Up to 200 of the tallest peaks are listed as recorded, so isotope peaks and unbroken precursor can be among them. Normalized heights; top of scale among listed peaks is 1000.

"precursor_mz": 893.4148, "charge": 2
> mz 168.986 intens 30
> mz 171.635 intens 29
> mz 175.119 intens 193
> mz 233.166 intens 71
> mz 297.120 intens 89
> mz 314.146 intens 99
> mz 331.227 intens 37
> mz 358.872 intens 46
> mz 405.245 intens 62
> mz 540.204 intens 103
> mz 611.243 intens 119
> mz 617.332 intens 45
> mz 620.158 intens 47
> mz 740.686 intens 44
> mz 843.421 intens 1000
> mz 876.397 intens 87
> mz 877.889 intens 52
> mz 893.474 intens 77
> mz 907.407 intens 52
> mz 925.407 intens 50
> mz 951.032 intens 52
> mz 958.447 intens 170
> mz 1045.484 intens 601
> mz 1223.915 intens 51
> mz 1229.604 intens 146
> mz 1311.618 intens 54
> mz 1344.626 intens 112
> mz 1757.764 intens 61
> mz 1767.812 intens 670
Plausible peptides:
* QGQQDALSDPEDVLDR (almost certain, 99%)
Formula: C72H116N22O31; Error: -1.5 ppm; Bond coverage: 8 of 15; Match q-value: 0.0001; Order taken from the database: Q1-Q3, A6-L7, P10-E11, D12-D15
Peak annotations:
175.119: y1
617.332: y5
843.421: y7
958.447: y8
1045.484: y9
1229.604: y11
1344.626: y12
314.146: b3
297.120: b3-NH3
540.204: b5-NH3
611.243: b6-NH3
925.407: b9-H2O

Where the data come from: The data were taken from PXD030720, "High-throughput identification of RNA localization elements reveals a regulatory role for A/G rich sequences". Taxon: Mus musculus. Conditions of this sample: material: RNA pull-down eluate from differentiated neuronal cell lysate; extract: desthiobiotinylated RNA affinity purification. Enzymatic digestion was performed using trypsin. Analysis was carried out on Q Exactive HF. The software merged each recognised isotope cluster into one peak at charge 1.